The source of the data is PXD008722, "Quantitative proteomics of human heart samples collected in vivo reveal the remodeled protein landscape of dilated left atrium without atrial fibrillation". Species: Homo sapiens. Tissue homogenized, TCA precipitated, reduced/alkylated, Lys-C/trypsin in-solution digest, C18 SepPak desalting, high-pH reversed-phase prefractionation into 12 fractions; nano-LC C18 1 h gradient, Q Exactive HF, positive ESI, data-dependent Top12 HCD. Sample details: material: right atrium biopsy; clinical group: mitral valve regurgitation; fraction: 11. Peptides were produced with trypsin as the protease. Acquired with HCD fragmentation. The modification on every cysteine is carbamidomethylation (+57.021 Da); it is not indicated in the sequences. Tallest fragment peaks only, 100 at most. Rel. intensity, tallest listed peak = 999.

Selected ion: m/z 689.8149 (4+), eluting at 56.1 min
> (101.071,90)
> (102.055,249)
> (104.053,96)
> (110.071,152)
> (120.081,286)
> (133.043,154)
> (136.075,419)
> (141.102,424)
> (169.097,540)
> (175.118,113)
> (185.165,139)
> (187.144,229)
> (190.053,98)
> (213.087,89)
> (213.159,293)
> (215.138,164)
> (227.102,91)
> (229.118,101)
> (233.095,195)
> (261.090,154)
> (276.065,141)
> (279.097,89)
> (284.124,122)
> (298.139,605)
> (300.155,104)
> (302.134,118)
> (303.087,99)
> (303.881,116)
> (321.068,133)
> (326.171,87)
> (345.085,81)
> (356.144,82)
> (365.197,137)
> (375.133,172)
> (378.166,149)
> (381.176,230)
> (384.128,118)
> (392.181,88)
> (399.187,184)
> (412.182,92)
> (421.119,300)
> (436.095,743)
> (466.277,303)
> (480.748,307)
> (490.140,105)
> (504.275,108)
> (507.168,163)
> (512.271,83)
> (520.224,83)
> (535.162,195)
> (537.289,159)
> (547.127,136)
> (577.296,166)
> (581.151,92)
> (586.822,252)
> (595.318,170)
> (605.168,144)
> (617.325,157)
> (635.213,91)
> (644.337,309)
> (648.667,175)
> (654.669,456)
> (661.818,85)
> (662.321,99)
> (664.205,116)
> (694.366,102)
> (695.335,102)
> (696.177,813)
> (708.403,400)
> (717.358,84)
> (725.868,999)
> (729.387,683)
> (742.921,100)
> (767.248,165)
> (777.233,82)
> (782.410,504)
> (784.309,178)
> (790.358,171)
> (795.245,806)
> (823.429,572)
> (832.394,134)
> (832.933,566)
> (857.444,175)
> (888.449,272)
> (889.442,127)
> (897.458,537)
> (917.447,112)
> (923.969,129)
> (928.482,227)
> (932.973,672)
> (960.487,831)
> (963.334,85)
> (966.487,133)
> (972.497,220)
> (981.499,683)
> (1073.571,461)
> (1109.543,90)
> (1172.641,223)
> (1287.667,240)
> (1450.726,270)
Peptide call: MECCDVPAETLYDVLHDIEYRK [firm]
Modifications: only the fixed ones | Mass error: +0.5 ppm | Backbone bonds with an ion: 18 of 21 | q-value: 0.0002 | Protein match: START domain-containing protein 10 (STARD10, Q9Y365) | Precursor neutral mass: 2755.230 Da
Labelled peaks: immonium E 102.055, immonium M 104.053, immonium H 110.071, immonium C(cam) 133.043, immonium Y 136.075, int PA-CO 141.102, int PA 169.097, int VL-CO 185.165, int TL-CO 187.144, int VL 213.159, int TL 215.138, int DI 229.118, a2 233.095, b2 261.090, int CD 276.065, int YD 279.097, int AET-H2O 284.124, int PAE 298.139, int AET 302.134, int CC 321.068, int CDV 375.133, int YDV 378.166, int LYD 392.181, int PAET 399.187, b3 421.119, int CCD 436.095, y3 466.277, y7 2+ 480.748, int PAETL 512.271, int CCDV 535.162, y8 2+ 537.289, b4 581.151, y9 2+ 586.822, y4 595.318, y10 2+ 644.337, y16 3+ 654.669, b5 696.177, y5 708.403, y11-NH3 2+ 717.358, y11 2+ 725.868, a6 767.248, b6-H2O 777.233, y12 2+ 782.410, b6 795.245, y6 823.429, y13 2+ 832.933, y14-H2O 2+ 888.449, y14 2+ 897.458, y15-H2O 2+ 923.969, y15 2+ 932.973, y7 960.487, b8 963.334, y16-H2O 2+ 972.497, y16 2+ 981.499, y8 1073.571, y9 1172.641, y10 1287.667, y11 1450.726